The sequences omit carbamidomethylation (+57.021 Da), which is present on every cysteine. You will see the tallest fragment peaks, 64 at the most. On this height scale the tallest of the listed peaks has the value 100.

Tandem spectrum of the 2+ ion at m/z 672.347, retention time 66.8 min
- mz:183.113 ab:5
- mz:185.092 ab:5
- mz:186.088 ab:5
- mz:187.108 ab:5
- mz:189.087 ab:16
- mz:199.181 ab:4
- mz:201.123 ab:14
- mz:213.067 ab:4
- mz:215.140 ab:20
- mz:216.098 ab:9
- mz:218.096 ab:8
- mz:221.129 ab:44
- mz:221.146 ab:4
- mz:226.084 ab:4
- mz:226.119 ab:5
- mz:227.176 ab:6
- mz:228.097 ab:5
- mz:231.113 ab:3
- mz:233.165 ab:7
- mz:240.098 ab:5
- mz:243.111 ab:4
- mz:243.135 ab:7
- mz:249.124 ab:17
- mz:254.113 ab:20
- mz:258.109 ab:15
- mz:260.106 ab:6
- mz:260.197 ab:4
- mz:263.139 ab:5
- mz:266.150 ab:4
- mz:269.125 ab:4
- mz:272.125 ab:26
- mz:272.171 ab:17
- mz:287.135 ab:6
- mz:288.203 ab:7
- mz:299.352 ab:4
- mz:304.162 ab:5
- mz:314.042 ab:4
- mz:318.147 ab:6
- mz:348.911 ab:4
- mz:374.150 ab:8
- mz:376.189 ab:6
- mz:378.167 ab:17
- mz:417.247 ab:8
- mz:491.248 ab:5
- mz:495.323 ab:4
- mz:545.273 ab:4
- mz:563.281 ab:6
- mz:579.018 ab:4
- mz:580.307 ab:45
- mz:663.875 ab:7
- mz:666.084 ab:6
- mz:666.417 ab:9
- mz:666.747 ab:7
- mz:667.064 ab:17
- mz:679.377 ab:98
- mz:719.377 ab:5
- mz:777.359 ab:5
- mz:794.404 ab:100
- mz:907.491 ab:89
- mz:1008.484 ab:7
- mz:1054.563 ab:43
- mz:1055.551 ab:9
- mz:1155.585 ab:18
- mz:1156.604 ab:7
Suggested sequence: TSTFLDVYIER (confidence 0.99)
Theoretical neutral mass: 1342.6769 Da | Matched intensity: 65% | Backbone bonds with an ion: 8 of 10 | Residues whose order the peaks leave open: T1-S2, E10-R11
Peak identities:
- mz:183.113 ab:5 (none)
- mz:185.092 ab:5 (none)
- mz:186.088 ab:5 (none)
- mz:187.108 ab:5 (none)
- mz:189.087 ab:16 (b2)
- mz:199.181 ab:4 (none)
- mz:201.123 ab:14 (none)
- mz:213.067 ab:4 (none)
- mz:215.140 ab:20 (int(IE-CO))
- mz:216.098 ab:9 (none)
- mz:218.096 ab:8 (none)
- mz:221.129 ab:44 (int(TF-CO))
- mz:221.146 ab:4 (none)
- mz:226.084 ab:4 (none)
- mz:226.119 ab:5 (none)
- mz:227.176 ab:6 (none)
- mz:228.097 ab:5 (none)
- mz:231.113 ab:3 (int(TF-H2O))
- mz:233.165 ab:7 (none)
- mz:240.098 ab:5 (none)
- mz:243.111 ab:4 (none)
- mz:243.135 ab:7 (int(IE))
- mz:249.124 ab:17 (int(TF))
- mz:254.113 ab:20 (none)
- mz:258.109 ab:15 (none)
- mz:260.106 ab:6 (none)
- mz:260.197 ab:4 (none)
- mz:263.139 ab:5 (int(VY))
- mz:266.150 ab:4 (none)
- mz:269.125 ab:4 (none)
- mz:272.125 ab:26 (b3-H2O)
- mz:272.171 ab:17 (none)
- mz:287.135 ab:6 (y2-NH3)
- mz:288.203 ab:7 (none)
- mz:299.352 ab:4 (none)
- mz:304.162 ab:5 (y2)
- mz:314.042 ab:4 (none)
- mz:318.147 ab:6 (none)
- mz:348.911 ab:4 (none)
- mz:374.150 ab:8 (none)
- mz:376.189 ab:6 (int(FLD))
- mz:378.167 ab:17 (int(DVY))
- mz:417.247 ab:8 (y3)
- mz:491.248 ab:5 (int(LDVY))
- mz:495.323 ab:4 (none)
- mz:545.273 ab:4 (none)
- mz:563.281 ab:6 (y4-NH3)
- mz:579.018 ab:4 (none)
- mz:580.307 ab:45 (y4)
- mz:663.875 ab:7 (none)
- mz:666.084 ab:6 (none)
- mz:666.417 ab:9 (none)
- mz:666.747 ab:7 (none)
- mz:667.064 ab:17 (none)
- mz:679.377 ab:98 (y5)
- mz:719.377 ab:5 (none)
- mz:777.359 ab:5 (none)
- mz:794.404 ab:100 (y6)
- mz:907.491 ab:89 (y7)
- mz:1008.484 ab:7 (none)
- mz:1054.563 ab:43 (y8)
- mz:1055.551 ab:9 (none)
- mz:1155.585 ab:18 (none)
- mz:1156.604 ab:7 (none)

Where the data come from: Sample details: organism: Escherichia coli prey with Bdellovibrio bacteriovorus predator; strain: B. bacteriovorus HD100 Δbd0875 on E. coli S17-1; material: empty bdelloplasts enriched by Percoll gradient; genotype: predator deletion of bd0875 (MIDAS adhesin). Protease for the digest: trypsin. Which instrument and fragmentation? Q Exactive and HCD.